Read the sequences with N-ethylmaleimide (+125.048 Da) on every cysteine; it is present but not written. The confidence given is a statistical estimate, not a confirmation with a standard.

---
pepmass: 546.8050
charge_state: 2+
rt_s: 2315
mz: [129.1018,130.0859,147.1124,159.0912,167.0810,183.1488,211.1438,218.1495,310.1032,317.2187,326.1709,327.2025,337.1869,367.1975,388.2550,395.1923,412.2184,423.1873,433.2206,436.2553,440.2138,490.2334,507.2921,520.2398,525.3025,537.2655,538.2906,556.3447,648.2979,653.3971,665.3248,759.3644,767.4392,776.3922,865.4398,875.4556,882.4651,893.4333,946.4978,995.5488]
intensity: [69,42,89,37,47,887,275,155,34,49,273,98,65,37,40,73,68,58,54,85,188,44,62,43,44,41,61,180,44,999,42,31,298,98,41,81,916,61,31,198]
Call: PIDNPPAAVAK (99%)
Mods: none; Elemental formula: C49H81N13O15; Mass error: -1.9 ppm; Matched intensity: 92%; Backbone bonds with an ion: 9 of 10; Observed mass: 1091.595 Da; Order not fixed by the main ion series: P6-A7
Interpreted peaks:
129.1018 → y1-H2O
130.0859 → y1-NH3
147.1124 → y1
183.1488 → a2
211.1438 → b2
218.1495 → y2
317.2187 → y3
326.1709 → b3
327.2025 → y7++
337.1869 → internal PPAA
388.2550 → y4
412.2184 → a4
423.1873 → b4-NH3
433.2206 → y9-NH3++
436.2553 → internal PPAAV
440.2138 → b4
507.2921 → internal PPAAVA
520.2398 → b5-NH3
537.2655 → b5
538.2906 → p-NH3++
556.3447 → y6
653.3971 → y7
759.3644 → b8-NH3
767.4392 → y8
776.3922 → b8
865.4398 → y9-NH3
875.4556 → b9
882.4651 → y9
946.4978 → b10
995.5488 → y10

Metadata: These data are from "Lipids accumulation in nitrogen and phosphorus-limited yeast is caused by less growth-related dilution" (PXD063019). Organisms in this study: Yarrowia lipolytica and Rhodotorula toruloides. The peptides come from proteins digested with trypsin. Precursor fragmentation: HCD.